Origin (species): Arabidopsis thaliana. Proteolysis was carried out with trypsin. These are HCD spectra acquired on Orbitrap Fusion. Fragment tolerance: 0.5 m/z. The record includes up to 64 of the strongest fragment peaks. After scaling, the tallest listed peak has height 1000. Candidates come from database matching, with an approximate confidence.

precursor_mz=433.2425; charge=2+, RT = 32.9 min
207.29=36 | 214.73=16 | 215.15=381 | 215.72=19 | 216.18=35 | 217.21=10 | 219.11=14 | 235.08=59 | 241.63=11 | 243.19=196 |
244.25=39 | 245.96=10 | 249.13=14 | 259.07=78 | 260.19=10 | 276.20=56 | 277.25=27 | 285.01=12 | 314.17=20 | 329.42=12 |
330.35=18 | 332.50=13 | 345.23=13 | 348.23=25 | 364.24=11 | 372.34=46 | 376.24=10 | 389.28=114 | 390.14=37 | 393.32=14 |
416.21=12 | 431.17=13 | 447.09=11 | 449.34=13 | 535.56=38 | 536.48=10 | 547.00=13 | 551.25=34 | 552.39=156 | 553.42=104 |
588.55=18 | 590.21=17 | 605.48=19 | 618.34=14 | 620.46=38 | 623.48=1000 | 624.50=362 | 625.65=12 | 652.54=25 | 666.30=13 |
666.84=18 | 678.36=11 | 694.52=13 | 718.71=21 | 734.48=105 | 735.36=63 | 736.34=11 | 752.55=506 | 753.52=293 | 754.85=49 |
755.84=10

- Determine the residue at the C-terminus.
  Arginine (R)

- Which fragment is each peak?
  276.20 = y2 +TR; 389.28 = y3 +I; 552.39 = y4 +Y; 623.48 = y5 +A; 752.55 = y6 +E; 243.19 = b2 +IE; 314.17 = b3 +A; 372.34 = y3-NH3; 734.48 = y6-H2O; 215.15 = a2; 390.14 = y3 13C; 624.50 = y5 13C; 753.52 = y6 13C

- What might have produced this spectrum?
  IEAYITR (confident)

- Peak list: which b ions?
  b2 and b3.

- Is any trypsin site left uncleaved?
  No missed cleavages.

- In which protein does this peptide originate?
  Ferric reduction oxidase 4 (FRO4, Q8W110), residues 483 to 489; number of other genes with the same peptide: 7.